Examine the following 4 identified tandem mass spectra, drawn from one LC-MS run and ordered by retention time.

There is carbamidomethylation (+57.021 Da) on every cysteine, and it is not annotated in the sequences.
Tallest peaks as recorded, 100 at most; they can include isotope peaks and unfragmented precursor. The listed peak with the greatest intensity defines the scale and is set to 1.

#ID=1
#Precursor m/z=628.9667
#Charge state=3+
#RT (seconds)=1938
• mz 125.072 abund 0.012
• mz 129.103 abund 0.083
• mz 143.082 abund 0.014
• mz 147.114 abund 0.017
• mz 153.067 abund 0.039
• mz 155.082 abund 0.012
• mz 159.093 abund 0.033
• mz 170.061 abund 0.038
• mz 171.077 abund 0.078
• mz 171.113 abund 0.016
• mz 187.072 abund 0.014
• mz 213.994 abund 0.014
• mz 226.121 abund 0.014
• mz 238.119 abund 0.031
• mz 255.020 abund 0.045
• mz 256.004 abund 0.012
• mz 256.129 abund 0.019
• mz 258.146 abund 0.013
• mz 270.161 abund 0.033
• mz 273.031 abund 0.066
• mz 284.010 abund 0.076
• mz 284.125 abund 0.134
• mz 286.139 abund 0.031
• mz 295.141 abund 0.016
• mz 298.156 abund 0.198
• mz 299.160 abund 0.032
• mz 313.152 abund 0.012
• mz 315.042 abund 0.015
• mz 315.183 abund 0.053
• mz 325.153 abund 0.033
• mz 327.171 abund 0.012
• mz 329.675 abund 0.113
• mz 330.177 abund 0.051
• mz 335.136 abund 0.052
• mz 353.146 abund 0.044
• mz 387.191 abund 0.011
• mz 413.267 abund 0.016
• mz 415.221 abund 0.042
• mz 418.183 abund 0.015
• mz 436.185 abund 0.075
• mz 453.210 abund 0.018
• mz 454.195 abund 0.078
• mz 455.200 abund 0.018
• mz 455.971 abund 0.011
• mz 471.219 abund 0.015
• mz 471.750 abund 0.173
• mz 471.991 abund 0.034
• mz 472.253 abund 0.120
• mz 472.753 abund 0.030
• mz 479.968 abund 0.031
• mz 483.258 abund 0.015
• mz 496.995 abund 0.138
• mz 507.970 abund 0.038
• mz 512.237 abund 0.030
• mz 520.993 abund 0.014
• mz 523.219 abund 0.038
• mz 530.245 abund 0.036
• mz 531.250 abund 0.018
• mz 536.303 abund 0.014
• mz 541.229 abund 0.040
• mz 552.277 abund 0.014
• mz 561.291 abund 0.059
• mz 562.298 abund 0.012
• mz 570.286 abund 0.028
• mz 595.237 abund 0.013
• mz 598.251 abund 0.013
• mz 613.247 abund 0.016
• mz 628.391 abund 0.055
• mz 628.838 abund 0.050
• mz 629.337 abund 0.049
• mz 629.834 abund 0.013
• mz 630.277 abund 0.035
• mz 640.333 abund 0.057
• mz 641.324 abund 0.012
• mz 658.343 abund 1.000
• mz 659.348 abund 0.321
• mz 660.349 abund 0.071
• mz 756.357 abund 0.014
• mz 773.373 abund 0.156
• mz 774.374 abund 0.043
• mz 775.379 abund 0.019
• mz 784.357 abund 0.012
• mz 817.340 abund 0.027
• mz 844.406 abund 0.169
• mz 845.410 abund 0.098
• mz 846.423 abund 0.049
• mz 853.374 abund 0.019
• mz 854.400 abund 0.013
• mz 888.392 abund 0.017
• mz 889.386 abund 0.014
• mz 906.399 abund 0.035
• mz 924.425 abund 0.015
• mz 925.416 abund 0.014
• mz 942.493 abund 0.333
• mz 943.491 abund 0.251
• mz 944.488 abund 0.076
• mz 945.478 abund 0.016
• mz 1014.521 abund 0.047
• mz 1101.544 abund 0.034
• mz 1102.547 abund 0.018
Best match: (-17.03)-QATSTSGPASAVADPPSTEK (prob. 90%)
Mods: cyclisation to pyroglutamate on the N-terminus
Neutral mass: 1883.878 Da
Stretches of unproven order: Q1-T3, S4-A9, A11-V12, P16-E19
Fragment annotation:
  658.343 y6
  659.348 y6 M+1
  844.406 y8
  773.373 y7
  284.125 b3
  329.675 y6++
  845.410 y8 M+1
  129.103 y1-H2O
  454.195 b5-H2O
  660.349 y6 M+2
  561.291 y5
  640.333 y6-H2O
  330.177 y6++ M+1
  1014.521 y10
  353.146 b4-H2O
  774.374 y7 M+1
  541.229 b6-H2O
  1101.544 y11
  286.139 internal VAD
  512.237 internal PPSTE
  256.129 a3
  775.379 y7 M+2
  853.374 b10-H2O
  455.200 b5-H2O M+1
  1102.547 y11 M+1
  147.114 y1
  171.113 internal AV
  924.425 b11-H2O
  187.072 internal AD
  756.357 y7-NH3
  226.121 internal GPA
  258.146 y2-H2O
  598.251 b7-H2O
  155.082 a2
  313.152 internal SGPA
  641.324 y6-NH3
  327.171 internal PASA
  784.357 b9
  562.298 y5 M+1
  387.191 y7++

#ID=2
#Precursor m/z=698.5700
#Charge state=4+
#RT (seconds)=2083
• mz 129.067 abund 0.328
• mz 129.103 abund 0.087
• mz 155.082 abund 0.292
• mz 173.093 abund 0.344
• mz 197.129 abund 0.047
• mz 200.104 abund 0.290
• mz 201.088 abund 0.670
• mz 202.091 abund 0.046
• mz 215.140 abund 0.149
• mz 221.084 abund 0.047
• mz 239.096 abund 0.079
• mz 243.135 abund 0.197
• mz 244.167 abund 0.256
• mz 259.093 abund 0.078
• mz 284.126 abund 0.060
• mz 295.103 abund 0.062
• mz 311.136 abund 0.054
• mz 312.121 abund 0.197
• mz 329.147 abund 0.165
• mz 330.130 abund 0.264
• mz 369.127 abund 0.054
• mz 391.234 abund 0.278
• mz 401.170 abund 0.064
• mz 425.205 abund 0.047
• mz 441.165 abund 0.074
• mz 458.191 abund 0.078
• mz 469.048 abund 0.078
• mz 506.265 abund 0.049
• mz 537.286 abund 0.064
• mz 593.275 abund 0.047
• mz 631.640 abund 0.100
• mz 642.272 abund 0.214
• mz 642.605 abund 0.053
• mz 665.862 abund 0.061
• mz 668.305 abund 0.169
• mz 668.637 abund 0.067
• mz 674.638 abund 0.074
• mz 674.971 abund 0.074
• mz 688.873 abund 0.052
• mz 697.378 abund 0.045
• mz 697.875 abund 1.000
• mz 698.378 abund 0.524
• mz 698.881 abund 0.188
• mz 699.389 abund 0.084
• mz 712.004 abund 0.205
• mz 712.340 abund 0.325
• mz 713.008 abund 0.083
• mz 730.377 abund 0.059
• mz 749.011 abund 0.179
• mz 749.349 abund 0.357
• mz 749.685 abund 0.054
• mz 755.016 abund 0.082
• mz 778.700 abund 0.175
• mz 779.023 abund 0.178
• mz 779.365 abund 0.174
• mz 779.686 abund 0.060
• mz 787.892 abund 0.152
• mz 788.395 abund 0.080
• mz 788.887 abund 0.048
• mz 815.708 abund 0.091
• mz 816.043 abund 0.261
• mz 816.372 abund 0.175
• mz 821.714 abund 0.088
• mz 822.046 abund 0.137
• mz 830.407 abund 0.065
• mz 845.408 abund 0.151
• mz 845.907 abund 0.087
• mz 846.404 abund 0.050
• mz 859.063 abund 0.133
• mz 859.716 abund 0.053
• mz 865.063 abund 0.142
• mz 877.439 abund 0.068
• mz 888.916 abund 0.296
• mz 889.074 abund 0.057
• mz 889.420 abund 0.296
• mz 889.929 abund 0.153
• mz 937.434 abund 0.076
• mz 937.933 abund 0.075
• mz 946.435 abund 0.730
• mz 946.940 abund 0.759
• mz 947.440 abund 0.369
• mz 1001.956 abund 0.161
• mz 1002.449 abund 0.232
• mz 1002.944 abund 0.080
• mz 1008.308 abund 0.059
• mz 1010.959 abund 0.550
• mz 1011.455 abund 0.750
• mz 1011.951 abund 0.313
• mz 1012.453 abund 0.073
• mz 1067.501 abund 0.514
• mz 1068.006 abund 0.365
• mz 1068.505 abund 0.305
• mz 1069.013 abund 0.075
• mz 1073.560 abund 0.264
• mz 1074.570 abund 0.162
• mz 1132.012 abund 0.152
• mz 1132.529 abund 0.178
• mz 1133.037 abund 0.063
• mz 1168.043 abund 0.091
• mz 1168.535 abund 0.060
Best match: GAAEEAELEDSDDEEKPVKQDDFPK (prob. 99%)
Mods: none
Neutral mass: 2790.251 Da
Stretches of unproven order: G1-A2, E15-K16, P17-V18, Q20-D21, P24-K25
Fragment annotation:
  946.940 y16++ M+1
  1011.455 y17++ M+1
  946.435 y16++
  201.088 internal AE
  1010.959 y17++
  1067.501 y18++
  947.440 y16++ M+2
  1068.006 y18++ M+1
  749.349 y6
  173.093 internal AE-CO
  129.067 b2
  712.340 y18+++ M+1
  1011.951 y17++ M+2
  1068.505 y18++ M+2
  888.916 y15++
  889.420 y15++ M+1
  200.104 b3
  391.234 y3
  330.130 internal AEE
  1073.560 y9
  244.167 y2
  1002.449 y17-NH3++
  712.004 y18+++
  312.121 internal AEE-H2O
  243.135 internal EL
  778.700 y20+++
  329.147 b4
  1074.570 y9 M+1
  1001.956 y17-H2O++
  889.929 y15++ M+2
  1132.012 y19++
  787.892 y13++
  845.408 y14++
  215.140 internal EL-CO
  822.046 y21+++ M+1
  821.714 y21+++
  129.103 y1-H2O
  845.907 y14++ M+1
  755.016 y19+++
  788.395 y13++ M+1
  1002.944 y17-NH3++ M+1
  259.093 internal EE
  458.191 b5
  937.434 y16-H2O++
  937.933 y16-H2O++ M+1
  1069.013 y18++ M+3
  1012.453 y17++ M+3
  877.439 y7
  537.286 y9++
  401.170 internal AAEE
  665.862 y11++
  730.377 y12++
  311.136 b4-H2O
  846.404 y14++ M+2
  506.265 y4
  197.129 internal PV
  202.091 internal AE M+1

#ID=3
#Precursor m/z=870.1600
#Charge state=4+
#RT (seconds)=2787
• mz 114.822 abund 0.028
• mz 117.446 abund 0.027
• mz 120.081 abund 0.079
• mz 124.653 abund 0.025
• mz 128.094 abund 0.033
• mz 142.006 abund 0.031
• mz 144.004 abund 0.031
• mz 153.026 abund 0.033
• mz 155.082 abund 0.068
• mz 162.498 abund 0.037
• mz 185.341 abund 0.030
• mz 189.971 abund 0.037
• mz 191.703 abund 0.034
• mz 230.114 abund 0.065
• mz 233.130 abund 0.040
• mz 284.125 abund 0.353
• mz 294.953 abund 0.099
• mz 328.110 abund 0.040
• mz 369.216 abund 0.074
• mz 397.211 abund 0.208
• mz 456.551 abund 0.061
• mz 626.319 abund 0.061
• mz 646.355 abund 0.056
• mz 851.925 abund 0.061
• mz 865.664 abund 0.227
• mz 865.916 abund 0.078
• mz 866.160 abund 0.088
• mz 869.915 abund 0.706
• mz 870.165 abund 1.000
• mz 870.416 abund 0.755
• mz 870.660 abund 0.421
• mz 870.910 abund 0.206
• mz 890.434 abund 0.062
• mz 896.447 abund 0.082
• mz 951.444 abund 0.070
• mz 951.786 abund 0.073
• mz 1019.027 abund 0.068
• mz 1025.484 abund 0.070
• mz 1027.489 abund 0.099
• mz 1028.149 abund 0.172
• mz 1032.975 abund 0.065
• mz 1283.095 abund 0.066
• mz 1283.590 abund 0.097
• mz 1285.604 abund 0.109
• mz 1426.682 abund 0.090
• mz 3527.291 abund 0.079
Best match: PGEITQSQ(+0.98)AFDFEFTHVEKPYESYTGQNVK (prob. 85%); else none of these (prob. 15%)
Mods: deamidation on Q8
Neutral mass: 3476.611 Da
Stretches of unproven order: P1-G2, T5-Q6, S7-A9, F10-E18, P20-Y21, S23-Y24, T25-K30
Fragment annotation:
  870.165 parent++++
  870.416 parent++++ M+1
  870.660 parent++++ M+2
  284.125 b3
  865.664 parent-H2O++++
  397.211 b4
  870.910 parent++++ M+3
  1285.604 y11
  1283.590 y21++ M+1
  1426.682 y24++
  866.160 parent-NH3++++ M+1
  896.447 y8
  120.081 immonium F
  865.916 parent-NH3++++
  369.216 a4
  951.786 y24+++ M+1
  951.444 y24+++
  1025.484 y9
  155.082 b2
  1283.095 y21++
  1032.975 b18++
  230.114 internal TQ
  626.319 b6
  646.355 y6

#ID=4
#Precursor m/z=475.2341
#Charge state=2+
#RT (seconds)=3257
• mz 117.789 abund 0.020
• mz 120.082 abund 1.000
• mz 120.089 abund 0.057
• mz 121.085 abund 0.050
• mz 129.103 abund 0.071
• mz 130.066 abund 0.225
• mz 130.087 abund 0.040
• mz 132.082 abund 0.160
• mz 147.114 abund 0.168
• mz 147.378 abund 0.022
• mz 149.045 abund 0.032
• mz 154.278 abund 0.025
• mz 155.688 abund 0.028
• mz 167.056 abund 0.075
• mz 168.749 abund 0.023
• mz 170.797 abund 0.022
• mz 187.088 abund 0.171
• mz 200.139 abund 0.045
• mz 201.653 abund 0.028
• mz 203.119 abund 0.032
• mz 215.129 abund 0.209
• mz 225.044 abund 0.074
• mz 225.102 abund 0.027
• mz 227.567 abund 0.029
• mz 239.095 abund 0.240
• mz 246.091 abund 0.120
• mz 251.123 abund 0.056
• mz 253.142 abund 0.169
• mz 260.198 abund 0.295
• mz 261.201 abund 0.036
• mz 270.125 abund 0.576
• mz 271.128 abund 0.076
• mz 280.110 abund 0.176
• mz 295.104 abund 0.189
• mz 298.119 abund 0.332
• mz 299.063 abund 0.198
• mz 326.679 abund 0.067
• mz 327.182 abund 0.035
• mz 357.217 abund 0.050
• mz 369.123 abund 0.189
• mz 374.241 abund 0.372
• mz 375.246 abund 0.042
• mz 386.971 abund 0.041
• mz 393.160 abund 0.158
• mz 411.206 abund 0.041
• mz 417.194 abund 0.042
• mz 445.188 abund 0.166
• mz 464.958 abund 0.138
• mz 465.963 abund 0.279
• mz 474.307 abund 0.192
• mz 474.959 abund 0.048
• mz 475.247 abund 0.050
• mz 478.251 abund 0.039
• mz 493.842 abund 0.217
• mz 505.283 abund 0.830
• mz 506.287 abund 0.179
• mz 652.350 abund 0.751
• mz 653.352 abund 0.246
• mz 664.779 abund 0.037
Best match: (-17.03)-QWFMNLK (prob. 99%)
Mods: cyclisation to pyroglutamate on the N-terminus
Neutral mass: 948.454 Da
Stretches of unproven order: Q1-W2
Fragment annotation:
  120.082 immonium F
  505.283 y4
  652.350 y5
  270.125 a2
  374.241 y3
  298.119 b2
  260.198 y2
  653.352 y5 M+1
  506.287 y4 M+1
  280.110 b2-H2O
  253.142 y4++
  147.114 y1
  445.188 b3
  393.160 internal FMN
  246.091 internal MN
  271.128 a2 M+1
  129.103 y1-H2O
  326.679 y5++
  121.085 immonium F M+1
  357.217 y3-NH3
  375.246 y3 M+1
  417.194 a3
  411.206 y6-NH3++
  130.087 y1-NH3
  261.201 y2 M+1
  327.182 y5++ M+1

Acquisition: Organism(s): Homo sapiens. The peptides come from proteins digested with trypsin. Acquired with HCD fragmentation.